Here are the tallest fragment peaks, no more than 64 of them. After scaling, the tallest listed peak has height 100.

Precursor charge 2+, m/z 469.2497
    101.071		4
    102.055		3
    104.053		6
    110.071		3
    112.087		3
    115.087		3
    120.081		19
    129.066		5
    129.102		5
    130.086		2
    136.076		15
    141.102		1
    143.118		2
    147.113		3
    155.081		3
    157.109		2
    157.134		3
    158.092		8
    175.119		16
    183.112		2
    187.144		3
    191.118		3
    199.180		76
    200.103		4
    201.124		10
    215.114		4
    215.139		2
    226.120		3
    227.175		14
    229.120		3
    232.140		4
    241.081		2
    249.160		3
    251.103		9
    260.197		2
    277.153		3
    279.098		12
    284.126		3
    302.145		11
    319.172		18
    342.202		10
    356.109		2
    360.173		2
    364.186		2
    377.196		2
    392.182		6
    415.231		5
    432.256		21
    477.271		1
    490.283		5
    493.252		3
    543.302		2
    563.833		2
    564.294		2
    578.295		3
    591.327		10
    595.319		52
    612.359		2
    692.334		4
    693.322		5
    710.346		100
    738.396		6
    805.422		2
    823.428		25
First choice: AGAFTLMAR
Est. probability: 0.99
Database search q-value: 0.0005 | Taxon: Cupriavidus metallidurans | Neutral mass: 936.485 Da | Order taken from the database: A1-G2, M7-A8
Peak labels:
m/z 120.081: imm F
m/z 175.119: y1
m/z 591.327: y5
m/z 158.092: y1-17
m/z 738.396: y6
m/z 104.053: imm M
m/z 490.283: y4
m/z 129.066: b2
m/z 200.103: b3
m/z 101.071: a2
m/z 112.087: imm R-17
m/z 377.196: y3
m/z 360.173: y3-17
m/z 157.109: y1-18
Probably co-isolated: LLDYLSGR/2 at m/z 468.76, with b2 227.175, y2 232.140, y3 319.172, b3 342.202, y4 432.256, y5 595.319, y6 710.346, y7 823.428

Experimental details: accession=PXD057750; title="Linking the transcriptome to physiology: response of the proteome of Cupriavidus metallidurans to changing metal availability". Sample from Cupriavidus metallidurans CH34. Sample conditions: medium: Tris-buffered mineral salt medium with sodium gluconate. Protease used: trypsin. How were the spectra acquired? On Orbitrap Exploris 480, using HCD.